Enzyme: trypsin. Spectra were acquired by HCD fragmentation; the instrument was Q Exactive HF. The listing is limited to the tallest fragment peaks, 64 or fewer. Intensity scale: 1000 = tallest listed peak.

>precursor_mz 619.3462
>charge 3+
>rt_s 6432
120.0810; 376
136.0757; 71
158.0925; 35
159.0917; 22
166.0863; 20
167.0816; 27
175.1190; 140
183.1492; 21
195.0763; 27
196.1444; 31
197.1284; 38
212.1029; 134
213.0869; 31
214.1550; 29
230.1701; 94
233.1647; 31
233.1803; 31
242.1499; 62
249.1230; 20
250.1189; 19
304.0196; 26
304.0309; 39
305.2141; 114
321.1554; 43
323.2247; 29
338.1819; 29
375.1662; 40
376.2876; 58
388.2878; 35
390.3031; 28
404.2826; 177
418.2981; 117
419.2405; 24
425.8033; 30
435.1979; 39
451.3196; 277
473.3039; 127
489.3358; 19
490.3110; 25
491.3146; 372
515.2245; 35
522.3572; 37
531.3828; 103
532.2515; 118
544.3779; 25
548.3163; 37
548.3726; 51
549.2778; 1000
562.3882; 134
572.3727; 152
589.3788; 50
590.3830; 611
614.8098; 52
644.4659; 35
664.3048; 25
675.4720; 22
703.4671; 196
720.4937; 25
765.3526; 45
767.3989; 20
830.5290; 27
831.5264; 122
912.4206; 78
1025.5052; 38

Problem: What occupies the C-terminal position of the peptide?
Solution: It is arginine (R).

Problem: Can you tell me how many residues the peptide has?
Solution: Residues: 13.

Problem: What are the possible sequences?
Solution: (tmtpro)-VSVIQLFTDPNYR [99%]

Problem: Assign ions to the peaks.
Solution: 549.2778 [y4], 590.3830 [b3], 120.0810 [imm(F)], 491.3146 [b2], 703.4671 [b4], 404.2826 [b1], 572.3727 [b3-18], 175.1190 [y1], 212.1029 [int. PN], 562.3882 [a3], 473.3039 [b2-18], 831.5264 [b5], 532.2515 [y4-17], 305.2141 [tag ion], 912.4206 [y7], 136.0757 [imm(Y)], 242.1499 [int. IQ], 376.2876 [a1], 765.3526 [y6], 321.1554 [y2-17], 375.1662 [int. PNY], 435.1979 [y3-17], 1025.5052 [y8], 158.0925 [y1-17], 213.0869 [int. DP], 214.1550 [int. IQ-28], 338.1819 [y2], 664.3048 [y5], 675.4720 [a4], 249.1230 [int. FT]

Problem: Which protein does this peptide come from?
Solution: Solute carrier family 2, facilitated glucose transporter member 2 (Slc2a2, P12336), residues 287 to 299 (shared; other genes: 1).

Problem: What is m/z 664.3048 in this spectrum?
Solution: m/z 664.3048: y5, the last 5 residues (DPNYR), charge 1+.